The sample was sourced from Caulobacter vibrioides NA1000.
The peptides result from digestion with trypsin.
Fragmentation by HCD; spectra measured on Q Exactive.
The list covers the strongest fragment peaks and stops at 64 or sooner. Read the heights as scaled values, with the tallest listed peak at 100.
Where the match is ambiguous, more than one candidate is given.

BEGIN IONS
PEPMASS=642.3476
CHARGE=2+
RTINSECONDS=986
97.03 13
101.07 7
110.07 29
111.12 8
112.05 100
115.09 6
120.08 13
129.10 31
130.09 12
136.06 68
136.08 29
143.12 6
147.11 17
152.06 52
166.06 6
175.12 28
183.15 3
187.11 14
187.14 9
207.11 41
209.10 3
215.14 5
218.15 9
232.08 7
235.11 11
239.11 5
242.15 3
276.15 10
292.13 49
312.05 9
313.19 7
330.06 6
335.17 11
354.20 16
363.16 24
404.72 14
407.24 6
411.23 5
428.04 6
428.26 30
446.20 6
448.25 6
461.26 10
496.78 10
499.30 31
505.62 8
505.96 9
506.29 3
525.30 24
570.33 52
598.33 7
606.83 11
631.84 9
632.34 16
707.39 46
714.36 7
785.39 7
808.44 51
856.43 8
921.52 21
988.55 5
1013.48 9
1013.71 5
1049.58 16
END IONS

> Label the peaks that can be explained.
175.12 y1 | 428.26 y4 | 499.30 y5 | 570.33 y6 | 707.39 y7 | 354.20 y7++ | 808.44 y8 | 404.72 y8++ | 921.52 y9 | 461.26 y9++ | 496.78 y10++ | 1049.58 y11 | 525.30 y11++ | 606.83 y12++ | 235.11 b2 | 292.13 b3 | 363.16 b4 | 714.36 b7 | 785.39 b8 | 856.43 b9 | 411.23 y4-NH3 | 207.11 a2 | 335.17 a4 | 187.14 internal LT-CO | 209.10 internal HA | 215.14 internal LT | 239.11 internal TH | 242.15 internal GAL | 110.07 immonium H | 136.08 immonium Y

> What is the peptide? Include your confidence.
AYGALTHAAPGVR
Posterior probability: 99%

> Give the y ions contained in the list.
y1, y4, y5, y6, y7, y8, y9, y10, y11 and y12.

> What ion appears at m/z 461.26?
The annotation at m/z 461.26 is y9++, which stands for the last 9 residues (LTHAAPGVR), charge 2+.